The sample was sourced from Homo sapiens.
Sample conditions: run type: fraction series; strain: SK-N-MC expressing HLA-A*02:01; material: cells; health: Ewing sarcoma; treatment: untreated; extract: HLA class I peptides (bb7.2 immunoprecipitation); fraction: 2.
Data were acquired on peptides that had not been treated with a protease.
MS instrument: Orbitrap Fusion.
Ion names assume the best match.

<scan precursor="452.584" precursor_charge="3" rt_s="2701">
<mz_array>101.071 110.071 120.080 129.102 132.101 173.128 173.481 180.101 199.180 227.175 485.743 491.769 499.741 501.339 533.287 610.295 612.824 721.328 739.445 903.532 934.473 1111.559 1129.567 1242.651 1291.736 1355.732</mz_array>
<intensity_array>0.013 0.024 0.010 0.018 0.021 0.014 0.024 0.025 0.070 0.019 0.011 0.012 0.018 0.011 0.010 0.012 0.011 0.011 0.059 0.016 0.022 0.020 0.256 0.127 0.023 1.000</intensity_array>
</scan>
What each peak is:
132.101 y1+
501.339 y4+
739.445 y6+
491.769 y8++
1129.567 y9+
1242.651 y10+
227.175 b2+
1111.559 b9+
612.824 b10++
199.180 a2+
1355.732 prec+
101.071 imm(Q)
110.071 imm(H)
Proposed sequence: LLM[+15.9949]QDTHKQLL [almost certain]
From protein: Bifunctional 3'-phosphoadenosine 5'-phosphosulfate synthase 1 (PAPSS1, O43252)
Species: Homo sapiens
Observed mass: 1354.730 Da
Order not fixed by the main ion series: Q4-D5, T6-H7, K8-Q9